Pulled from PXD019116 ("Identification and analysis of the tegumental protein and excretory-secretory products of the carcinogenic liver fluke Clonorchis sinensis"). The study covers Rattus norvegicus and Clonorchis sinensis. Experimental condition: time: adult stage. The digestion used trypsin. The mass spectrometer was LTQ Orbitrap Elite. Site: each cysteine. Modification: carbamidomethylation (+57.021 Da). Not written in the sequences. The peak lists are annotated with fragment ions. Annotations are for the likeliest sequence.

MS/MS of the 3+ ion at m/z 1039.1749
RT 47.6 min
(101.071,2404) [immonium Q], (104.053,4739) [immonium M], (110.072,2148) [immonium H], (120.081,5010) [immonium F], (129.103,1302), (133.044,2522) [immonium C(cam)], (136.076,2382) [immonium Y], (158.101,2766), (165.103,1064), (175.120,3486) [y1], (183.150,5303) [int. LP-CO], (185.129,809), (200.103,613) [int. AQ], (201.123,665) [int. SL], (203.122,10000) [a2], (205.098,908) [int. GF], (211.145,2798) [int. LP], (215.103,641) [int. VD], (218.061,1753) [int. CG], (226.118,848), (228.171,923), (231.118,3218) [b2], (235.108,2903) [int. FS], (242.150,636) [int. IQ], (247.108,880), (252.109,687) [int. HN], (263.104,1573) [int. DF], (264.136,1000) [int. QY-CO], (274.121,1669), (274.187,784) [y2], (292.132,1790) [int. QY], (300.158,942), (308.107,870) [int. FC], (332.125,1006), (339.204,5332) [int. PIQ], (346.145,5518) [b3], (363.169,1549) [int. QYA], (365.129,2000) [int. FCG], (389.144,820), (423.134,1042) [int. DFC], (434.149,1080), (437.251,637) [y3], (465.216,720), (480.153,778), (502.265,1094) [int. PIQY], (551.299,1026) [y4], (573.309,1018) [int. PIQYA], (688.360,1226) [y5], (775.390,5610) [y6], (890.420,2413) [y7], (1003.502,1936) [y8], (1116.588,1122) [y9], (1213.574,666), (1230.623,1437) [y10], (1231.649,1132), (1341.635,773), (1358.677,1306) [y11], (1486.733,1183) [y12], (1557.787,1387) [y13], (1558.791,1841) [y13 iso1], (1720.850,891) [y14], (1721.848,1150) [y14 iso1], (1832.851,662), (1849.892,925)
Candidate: MVDFCGFSLPIQYAQQNIIDSHNYVR
Est. probability: 0.99
Modified residues: only the fixed ones; Elemental formula: C139H207N37O41S2; Bonds covered: 16 of 25; Neutral mass: 3114.503 Da; Residues whose order the peaks leave open: M1-V2, F4-Q12